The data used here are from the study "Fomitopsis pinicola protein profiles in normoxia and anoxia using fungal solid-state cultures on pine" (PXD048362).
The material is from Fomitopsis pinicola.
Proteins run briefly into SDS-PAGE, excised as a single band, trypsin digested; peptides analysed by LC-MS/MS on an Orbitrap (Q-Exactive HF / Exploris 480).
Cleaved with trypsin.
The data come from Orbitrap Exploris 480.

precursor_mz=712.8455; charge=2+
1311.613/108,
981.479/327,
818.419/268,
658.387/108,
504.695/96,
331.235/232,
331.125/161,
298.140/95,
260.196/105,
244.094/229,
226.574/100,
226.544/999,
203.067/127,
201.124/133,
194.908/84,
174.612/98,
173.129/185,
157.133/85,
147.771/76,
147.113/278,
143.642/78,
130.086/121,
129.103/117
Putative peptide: LSDQYC(+57.02)NNVALK
Estimated probability: 0.99
Other contenders: none
Modified residues: carbamidomethylation on C6
Chemical formula: C60H97N17O21S
Theoretical neutral mass: 1423.6766 Da
Share of listed intensity explained: 62%
Bond coverage: 8 of 11
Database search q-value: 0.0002
From protein: Piwi domain-containing protein (FOMPIDRAFT_1111804, S8EIZ4)
Residues: 393-404
Residues whose order the peaks leave open: D3-Q4, N7-V9
Ion assignments: 129.10 [y1-H2O], 130.09 [y1-NH3], 147.11 [y1], 173.13 [a2], 201.12 [b2], 203.07 [int(SD)], 244.09 [int(DQ)], 260.20 [y2], 298.14 [b3-H2O], 331.13 [int(SDQ)], 331.24 [y3], 658.39 [y6], 818.42 [y7], 981.48 [y8], 1311.61 [y11]